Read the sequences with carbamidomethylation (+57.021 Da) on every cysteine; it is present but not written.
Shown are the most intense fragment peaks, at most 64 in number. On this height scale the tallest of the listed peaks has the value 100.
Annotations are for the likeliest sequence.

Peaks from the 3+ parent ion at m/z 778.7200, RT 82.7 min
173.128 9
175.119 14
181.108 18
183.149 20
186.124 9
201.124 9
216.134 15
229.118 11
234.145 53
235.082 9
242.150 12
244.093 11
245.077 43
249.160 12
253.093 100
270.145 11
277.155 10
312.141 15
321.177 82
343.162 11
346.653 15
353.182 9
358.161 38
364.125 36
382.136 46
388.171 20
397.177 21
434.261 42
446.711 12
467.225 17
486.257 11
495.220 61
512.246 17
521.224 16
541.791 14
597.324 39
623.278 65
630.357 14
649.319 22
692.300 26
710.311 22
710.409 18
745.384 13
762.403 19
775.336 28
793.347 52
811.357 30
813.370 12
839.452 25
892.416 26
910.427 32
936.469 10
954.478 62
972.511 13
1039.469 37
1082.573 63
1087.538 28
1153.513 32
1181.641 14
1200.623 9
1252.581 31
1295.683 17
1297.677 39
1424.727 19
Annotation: 234.145 -> y2+ +SK; 321.177 -> y3+ +S; 434.261 -> y4+ +L; 597.324 -> y5+ +Y; 710.409 -> y6+ +L; 839.452 -> y7+ +E; 954.478 -> y8+ +D; 1082.573 -> y9+ +K; 541.791 -> y9++; 1181.641 -> y10+ +V; 1295.683 -> y11+ +N; 1424.727 -> y12+ +E; 762.403 -> y13++ +V; 253.093 -> b2+ +HD; 382.136 -> b3+ +E; 495.220 -> b4+ +L; 623.278 -> b5+ +Q; 312.141 -> b5++; 710.311 -> b6+ +S; 811.357 -> b7+ +T; 910.427 -> b8+ +V; 1039.469 -> b9+ +E; 1153.513 -> b10+ +N; 1252.581 -> b11+ +V; 216.134 -> y2-H2O+; 936.469 -> y8-H2O+; 235.082 -> b2-H2O+; 364.125 -> b3-H2O+; 692.300 -> b6-H2O+; 346.653 -> b6-H2O++; 793.347 -> b7-H2O+; 397.177 -> b7-H2O++; 892.416 -> b8-H2O+; 446.711 -> b8-H2O++; 467.225 -> a4+; 173.128 -> internal-TV-CO; 201.124 -> internal-TV; 229.118 -> internal-VE; 242.150 -> internal-LQ; 244.093 -> internal-EN; 245.077 -> internal-DE; 249.160 -> internal-LY-CO; 277.155 -> internal-LY; 343.162 -> internal-VEN; 358.161 -> internal-DEL; 486.257 -> internal-KDEL; 521.224 -> internal-DELY
Assignment: HDELQSTVENVKDELYLSSK
Confidence in the match: 99%
Could also be: none in contention
Modifications: none | Elemental formula: C100H160N26O38 | Monoisotopic mass: 2333.1387 Da | Precursor mass error: -0.2 ppm | Matched intensity: 82% | Bonds covered: 17 of 19 | Order not shown by the fragments: H1-D2, S19-K20

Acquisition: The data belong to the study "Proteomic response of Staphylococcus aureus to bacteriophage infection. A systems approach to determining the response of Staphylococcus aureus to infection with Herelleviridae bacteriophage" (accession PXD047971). The sample analysed here came from Staphylococcus aureus. Cells were lysed with lysostaphin and deoxycholate, reduced with TCEP, alkylated with chloroacetamide, precipitated with chloroform-methanol, digested with trypsin and desalted on C18. Analysis was by nanoLC reversed-phase C18 on a Q Exactive HF-X with nano-ESI. Sample details: strain: SA191REV (sequence type 239); material: cells; medium: LB. Protein cleavage by trypsin.